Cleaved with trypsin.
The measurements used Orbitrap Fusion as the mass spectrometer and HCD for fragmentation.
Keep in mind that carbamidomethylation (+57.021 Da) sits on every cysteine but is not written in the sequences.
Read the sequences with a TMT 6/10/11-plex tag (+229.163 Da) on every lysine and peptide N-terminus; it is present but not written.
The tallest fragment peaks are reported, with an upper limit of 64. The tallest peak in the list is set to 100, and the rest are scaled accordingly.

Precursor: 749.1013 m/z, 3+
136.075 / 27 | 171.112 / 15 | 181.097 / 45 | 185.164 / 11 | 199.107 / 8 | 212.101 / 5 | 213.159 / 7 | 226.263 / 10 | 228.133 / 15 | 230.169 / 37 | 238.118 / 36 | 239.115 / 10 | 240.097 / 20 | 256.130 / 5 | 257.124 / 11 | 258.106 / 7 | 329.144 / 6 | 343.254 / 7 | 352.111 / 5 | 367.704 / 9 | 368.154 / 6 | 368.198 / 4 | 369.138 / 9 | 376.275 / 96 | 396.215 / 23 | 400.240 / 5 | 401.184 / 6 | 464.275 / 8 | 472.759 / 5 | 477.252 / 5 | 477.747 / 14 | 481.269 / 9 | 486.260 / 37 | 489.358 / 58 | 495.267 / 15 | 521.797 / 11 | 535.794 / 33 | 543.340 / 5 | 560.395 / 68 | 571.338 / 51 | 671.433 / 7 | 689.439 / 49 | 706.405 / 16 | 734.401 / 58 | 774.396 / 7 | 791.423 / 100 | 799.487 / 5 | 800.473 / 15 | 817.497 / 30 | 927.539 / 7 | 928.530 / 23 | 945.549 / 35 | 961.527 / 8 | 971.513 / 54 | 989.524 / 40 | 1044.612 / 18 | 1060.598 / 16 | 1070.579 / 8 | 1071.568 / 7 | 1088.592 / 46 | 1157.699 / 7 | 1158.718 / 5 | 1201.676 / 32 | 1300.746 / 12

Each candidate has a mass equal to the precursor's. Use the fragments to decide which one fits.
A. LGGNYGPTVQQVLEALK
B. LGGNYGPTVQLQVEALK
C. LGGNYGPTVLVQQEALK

It is C, LGGNYGPTVLVQQEALK. b and y ions that find a matching peak: 11 for A, 11 for B and 15 for C.

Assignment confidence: 99%
Fragment assignments:
* 791.423 = b6
* 376.275 = y1
* 560.395 = y3
* 734.401 = b5
* 489.358 = y2
* 971.513 = b8-H2O
* 571.338 = b4
* 689.439 = y4
* 1088.592 = b9
* 181.097 = internal PT-H2O
* 989.524 = b8
* 230.169 = whole tag
* 238.118 = internal GPT-H2O
* 945.549 = y6
* 1201.676 = b10
* 817.497 = y5
* 136.075 = imm(Y)
* 928.530 = y6-NH3
* 240.097 = internal QE-H2O
* 706.405 = a5
* 1060.598 = a9
* 800.473 = y5-NH3
* 228.133 = internal VQ
* 171.112 = internal PT-CO
* 1300.746 = b11
* 185.164 = internal VL-CO
* 257.124 = internal QQ
* 199.107 = internal PT
* 961.527 = a8
* 1070.579 = b9-H2O
* 464.275 = y6-H2O²⁺
* 671.433 = y4-H2O
* 774.396 = b6-NH3
* 343.254 = b1
* 1157.699 = y8
* 927.539 = y6-H2O
* 1071.568 = b9-NH3
* 213.159 = internal VL
* 258.106 = internal QE
* 329.144 = internal QEA
* 799.487 = y5-H2O
* 543.340 = a4
* 256.130 = internal GPT